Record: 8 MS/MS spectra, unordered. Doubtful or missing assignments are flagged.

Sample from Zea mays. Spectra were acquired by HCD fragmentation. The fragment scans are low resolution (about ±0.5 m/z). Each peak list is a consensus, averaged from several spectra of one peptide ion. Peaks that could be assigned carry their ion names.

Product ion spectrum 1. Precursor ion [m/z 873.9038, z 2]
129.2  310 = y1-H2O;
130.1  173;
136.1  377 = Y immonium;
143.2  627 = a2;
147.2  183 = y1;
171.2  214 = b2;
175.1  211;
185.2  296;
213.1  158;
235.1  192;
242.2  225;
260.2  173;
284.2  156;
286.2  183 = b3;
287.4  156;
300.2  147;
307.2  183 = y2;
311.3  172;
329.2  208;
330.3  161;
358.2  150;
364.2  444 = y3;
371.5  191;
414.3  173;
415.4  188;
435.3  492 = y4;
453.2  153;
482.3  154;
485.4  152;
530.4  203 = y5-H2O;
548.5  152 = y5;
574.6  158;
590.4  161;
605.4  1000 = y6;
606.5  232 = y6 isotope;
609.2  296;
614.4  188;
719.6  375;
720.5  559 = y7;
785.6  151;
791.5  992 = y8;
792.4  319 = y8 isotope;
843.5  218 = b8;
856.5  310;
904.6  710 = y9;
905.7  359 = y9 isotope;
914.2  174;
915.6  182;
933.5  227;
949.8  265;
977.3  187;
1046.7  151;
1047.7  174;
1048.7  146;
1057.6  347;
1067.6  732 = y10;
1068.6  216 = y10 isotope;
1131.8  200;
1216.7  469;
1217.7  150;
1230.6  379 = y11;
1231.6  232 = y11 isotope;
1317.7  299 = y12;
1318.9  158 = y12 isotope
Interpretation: GIDGSSYYIADGIAGC(cam)K, probability 0.99
PTMs: carbamidomethylation on C16 | Bond coverage: 14 of 16

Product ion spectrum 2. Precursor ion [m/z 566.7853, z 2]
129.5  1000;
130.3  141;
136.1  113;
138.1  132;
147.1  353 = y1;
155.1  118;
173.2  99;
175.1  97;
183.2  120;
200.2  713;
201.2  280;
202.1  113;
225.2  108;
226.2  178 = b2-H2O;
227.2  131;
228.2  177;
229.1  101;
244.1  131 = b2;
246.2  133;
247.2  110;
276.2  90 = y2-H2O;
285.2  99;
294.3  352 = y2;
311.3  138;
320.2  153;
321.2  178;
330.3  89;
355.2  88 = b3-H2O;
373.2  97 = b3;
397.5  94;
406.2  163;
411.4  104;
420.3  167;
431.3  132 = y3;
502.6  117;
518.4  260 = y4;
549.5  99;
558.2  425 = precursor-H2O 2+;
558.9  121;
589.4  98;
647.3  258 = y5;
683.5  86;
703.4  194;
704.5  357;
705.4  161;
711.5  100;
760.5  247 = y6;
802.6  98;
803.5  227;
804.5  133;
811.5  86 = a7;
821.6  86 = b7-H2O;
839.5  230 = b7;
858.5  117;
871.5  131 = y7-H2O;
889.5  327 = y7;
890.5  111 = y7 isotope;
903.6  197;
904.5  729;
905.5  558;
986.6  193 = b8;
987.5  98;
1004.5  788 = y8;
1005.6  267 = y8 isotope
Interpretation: KDEIESHFK, probability 0.99
PTMs: none | Bond coverage: 8 of 8

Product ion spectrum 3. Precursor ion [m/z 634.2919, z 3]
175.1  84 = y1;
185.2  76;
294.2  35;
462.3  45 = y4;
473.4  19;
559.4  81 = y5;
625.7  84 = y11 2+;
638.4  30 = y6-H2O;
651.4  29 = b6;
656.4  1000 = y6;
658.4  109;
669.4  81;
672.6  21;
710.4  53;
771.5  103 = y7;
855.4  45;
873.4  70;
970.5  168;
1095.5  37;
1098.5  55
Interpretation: FGAPYDGVHWDPPASER, probability 0.90
PTMs: none | Bond coverage: 6 of 16

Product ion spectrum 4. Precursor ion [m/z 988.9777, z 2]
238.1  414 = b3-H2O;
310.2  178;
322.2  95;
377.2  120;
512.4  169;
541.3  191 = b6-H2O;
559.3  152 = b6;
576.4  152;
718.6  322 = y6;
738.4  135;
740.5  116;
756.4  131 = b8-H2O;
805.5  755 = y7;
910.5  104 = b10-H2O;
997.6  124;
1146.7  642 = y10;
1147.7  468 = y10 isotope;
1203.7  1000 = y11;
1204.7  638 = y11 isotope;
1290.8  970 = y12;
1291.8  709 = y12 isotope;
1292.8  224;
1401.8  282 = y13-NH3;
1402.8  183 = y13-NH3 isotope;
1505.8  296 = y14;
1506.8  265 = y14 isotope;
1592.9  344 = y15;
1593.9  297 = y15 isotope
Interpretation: GPTESSQSGPMLSVETIEK, probability 0.90
PTMs: none | Bond coverage: 8 of 18

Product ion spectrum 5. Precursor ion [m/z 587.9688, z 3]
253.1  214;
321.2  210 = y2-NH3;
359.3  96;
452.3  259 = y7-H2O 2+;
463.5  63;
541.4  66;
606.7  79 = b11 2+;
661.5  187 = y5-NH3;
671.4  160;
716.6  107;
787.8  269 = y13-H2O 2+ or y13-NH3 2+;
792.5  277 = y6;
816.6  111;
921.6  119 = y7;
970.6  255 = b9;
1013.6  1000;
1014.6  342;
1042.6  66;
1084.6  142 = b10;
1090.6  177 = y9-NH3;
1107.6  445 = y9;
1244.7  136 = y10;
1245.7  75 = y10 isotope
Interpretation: GLSFLHDAENQVIYR, probability 0.90
PTMs: none | Bond coverage: 6 of 14

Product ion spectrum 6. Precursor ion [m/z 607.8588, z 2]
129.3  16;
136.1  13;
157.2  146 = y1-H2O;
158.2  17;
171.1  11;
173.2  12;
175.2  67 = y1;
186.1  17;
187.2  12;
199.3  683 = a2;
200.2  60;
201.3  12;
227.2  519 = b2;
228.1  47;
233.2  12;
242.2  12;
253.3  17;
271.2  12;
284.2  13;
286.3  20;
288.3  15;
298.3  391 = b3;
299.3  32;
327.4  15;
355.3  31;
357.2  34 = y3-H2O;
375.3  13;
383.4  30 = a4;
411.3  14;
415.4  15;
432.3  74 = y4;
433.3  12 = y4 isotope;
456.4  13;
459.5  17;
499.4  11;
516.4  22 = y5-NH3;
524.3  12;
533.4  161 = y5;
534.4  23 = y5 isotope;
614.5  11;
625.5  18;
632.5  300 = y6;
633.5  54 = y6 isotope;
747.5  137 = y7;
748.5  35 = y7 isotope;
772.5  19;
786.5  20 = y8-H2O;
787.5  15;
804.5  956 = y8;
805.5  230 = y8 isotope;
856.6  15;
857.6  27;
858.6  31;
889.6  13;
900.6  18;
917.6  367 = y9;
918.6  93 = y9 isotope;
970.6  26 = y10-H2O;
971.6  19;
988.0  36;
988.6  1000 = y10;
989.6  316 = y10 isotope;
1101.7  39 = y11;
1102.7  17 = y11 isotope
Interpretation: IIAIGDVTGSIR, probability 0.99
PTMs: none | Bond coverage: 9 of 11

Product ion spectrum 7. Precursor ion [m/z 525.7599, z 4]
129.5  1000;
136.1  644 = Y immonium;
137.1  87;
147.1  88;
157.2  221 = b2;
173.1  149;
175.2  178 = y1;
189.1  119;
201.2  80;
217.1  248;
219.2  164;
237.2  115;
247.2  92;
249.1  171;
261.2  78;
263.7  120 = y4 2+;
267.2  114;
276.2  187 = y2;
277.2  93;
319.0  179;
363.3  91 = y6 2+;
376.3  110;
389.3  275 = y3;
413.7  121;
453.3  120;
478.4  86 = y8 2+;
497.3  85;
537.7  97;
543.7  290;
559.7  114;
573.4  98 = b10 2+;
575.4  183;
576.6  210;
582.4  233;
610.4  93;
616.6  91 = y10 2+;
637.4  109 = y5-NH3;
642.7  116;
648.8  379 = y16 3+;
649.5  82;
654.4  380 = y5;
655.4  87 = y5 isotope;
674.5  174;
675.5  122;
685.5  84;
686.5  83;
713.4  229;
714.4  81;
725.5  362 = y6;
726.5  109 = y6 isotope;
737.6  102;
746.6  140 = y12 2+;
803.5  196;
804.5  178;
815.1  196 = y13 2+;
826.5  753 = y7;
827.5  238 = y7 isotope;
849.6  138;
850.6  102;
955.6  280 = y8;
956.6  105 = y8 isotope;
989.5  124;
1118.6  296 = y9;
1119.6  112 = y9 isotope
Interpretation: GVSEVHEMLYETAQHLTR, probability 0.99
PTMs: none | Bond coverage: 13 of 17

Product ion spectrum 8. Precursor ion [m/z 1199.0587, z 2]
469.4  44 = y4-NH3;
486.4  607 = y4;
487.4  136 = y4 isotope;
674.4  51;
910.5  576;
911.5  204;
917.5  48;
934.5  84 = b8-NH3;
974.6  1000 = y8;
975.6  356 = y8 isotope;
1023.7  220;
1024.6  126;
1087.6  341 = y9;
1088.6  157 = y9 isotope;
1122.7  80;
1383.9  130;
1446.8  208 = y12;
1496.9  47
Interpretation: FLQMSDDNPYVIPEM(ox)DPTLR, probability 0.60 / anything else, probability 0.40